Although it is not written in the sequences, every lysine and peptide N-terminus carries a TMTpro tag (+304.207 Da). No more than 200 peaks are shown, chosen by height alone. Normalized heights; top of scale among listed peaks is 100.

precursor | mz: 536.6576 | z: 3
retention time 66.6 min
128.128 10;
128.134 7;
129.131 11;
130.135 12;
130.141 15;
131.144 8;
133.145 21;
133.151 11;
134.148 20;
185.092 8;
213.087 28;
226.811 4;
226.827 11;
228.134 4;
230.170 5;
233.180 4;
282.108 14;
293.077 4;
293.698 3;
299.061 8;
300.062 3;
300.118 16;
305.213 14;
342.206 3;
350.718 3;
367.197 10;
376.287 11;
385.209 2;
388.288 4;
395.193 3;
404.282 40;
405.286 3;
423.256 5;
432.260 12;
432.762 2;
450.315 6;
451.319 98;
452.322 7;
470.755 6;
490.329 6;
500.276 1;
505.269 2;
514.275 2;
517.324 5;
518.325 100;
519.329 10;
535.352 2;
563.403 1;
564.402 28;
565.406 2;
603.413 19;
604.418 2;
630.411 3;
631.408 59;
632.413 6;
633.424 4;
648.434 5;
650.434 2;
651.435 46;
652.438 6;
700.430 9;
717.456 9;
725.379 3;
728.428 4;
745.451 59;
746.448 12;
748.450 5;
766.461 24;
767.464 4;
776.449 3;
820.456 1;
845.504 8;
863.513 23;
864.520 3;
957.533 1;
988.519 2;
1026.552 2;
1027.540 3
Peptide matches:
1) VNLNPDSLK: secure, 99%
Modified residues: only the fixed ones | Chemical formula: C59[13C]14H124N14[15N]4O21 | Monoisotopic mass: 1606.9540 Da | Precursor mass error: -1.9 ppm | Cleavages seen: 8 of 8 | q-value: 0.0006 | From protein: Glutamine--tRNA ligase (glnS, Q6MN89) | Protein's organism: Bdellovibrio bacteriovorus
Annotation: reporter ion = 128.128; reporter ion = 128.134; reporter ion = 129.131; reporter ion = 130.135; reporter ion = 130.141; reporter ion = 131.144; reporter ion = 133.145; reporter ion = 133.151; reporter ion = 134.148; int(PD-CO) = 185.092; int(PD) = 213.087; int(NL) = 228.134; int(PDS-H2O) = 282.108; int(PDS) = 300.118; whole tag = 305.213; a1 = 376.287; b1 = 404.282; b1 13C = 405.286; y5-H2O(2+) = 423.256; y5(2+) = 432.260; y5(2+) 13C = 432.762; y1 = 451.319; y1 13C = 452.322; a2 = 490.329; b2 = 518.325; b2 13C = 519.329; y2 = 564.402; y2 13C = 565.406; a3 = 603.413; a3 13C = 604.418; b3 = 631.408; b3 13C = 632.413; y3-H2O = 633.424; y3 = 651.435; y3 13C = 652.438; a4 = 717.456; b4-NH3 = 728.428; b4 = 745.451; b4 13C = 746.448; y4-H2O = 748.450; y4 = 766.461; y4 13C = 767.464; y5-H2O = 845.504; y5 = 863.513; y5 13C = 864.520; b6 = 957.533; b7-H2O = 1026.552; b7-NH3 = 1027.540

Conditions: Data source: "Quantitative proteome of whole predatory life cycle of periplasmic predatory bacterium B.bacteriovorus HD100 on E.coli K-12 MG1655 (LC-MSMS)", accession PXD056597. The sample material stems from Bdellovibrio bacteriovorus HD100. The sample: strain: HD100 and K-12 MG1655; material: cell pellet; genotype: wild type; medium: Ca/HEPES buffer. Peptides were produced with trypsin as the protease. Instrument | Orbitrap Fusion Lumos.